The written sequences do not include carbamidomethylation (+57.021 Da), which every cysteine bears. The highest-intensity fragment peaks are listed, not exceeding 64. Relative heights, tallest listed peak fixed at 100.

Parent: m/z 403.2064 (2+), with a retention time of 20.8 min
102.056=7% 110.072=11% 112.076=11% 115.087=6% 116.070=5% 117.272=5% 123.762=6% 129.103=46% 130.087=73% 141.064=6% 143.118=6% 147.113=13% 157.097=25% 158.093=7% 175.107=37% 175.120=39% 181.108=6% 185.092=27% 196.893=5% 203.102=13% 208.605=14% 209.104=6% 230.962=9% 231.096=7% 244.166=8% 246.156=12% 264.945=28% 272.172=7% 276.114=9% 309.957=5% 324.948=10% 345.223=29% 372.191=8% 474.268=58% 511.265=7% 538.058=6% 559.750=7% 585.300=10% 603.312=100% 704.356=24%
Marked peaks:
mz,ion
102.056,immonium E
158.093,y1-NH3+
175.107,a2+
175.120,y1+
185.092,b2-H2O+
203.102,b2+
231.096,int(TE)
246.156,y2+
345.223,y3+
474.268,y4+
585.300,y5-H2O+
603.312,y5+
704.356,y6+
Interpretation: TTEEVAR
Confidence in the match: almost certain
Formula: C32H56N10O14; Precursor mass error: +0.6 ppm; Intensity explained: 51%; Cleavages seen: 6 of 6; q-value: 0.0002; Organism: Homo sapiens; Neutral mass: 804.398 Da; Residues the ladder does not order: none

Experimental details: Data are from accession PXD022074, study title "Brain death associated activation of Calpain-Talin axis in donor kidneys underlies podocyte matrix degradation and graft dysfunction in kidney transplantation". The biological source of the sample is Homo sapiens. Conditions of this sample: run type: fraction series; material: kidney cortex biopsy, pooled; fraction: gel slice 04. The proteins underwent trypsin digestion. MS used: Q Exactive HF.